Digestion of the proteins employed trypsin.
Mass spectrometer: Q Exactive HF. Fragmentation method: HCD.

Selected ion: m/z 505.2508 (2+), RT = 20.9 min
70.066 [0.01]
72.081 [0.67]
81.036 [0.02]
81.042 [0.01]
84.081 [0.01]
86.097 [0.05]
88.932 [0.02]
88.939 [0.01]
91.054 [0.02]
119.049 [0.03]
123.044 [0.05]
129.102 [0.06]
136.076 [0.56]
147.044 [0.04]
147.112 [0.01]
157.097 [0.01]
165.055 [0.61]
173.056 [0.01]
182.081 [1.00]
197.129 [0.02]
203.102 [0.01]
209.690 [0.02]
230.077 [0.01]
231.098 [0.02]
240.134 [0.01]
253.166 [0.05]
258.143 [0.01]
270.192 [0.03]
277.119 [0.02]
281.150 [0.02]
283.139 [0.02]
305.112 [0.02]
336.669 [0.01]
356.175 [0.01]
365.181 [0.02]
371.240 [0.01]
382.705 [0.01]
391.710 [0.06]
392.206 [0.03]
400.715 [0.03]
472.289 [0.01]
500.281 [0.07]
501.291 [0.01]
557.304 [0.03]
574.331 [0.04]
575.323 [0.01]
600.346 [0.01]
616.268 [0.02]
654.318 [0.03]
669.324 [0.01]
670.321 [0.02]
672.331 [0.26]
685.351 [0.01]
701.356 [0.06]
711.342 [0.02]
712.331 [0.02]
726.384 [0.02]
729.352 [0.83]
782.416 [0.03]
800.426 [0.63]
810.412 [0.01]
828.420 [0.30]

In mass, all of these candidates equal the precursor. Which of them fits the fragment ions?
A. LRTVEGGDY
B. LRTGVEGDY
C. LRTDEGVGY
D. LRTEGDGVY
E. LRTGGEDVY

D

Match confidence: confident
Assigned peaks: {"y1": 182.081, "y2": 281.150, "b2": 270.192, "b3": 371.240, "b4": 500.281, "b5": 557.304, "b6": 672.331, "b6 2+": 336.669, "b7": 729.352, "b7 2+": 365.181, "b8": 828.420, "b2-NH3": 253.166, "b6-H2O": 654.318, "b7-H2O": 711.342, "b7-NH3": 712.331, "b7-H2O 2+": 356.175, "b8-H2O": 810.412, "a4": 472.289, "a7": 701.356, "a8": 800.426, "internal GV-CO": 129.102, "internal GV": 157.097, "internal GD": 173.056, "internal TE-CO": 203.102, "internal GDG": 230.077, "internal TE": 231.098, "immonium V": 72.081, "immonium L/I": 86.097, "immonium Y": 136.076}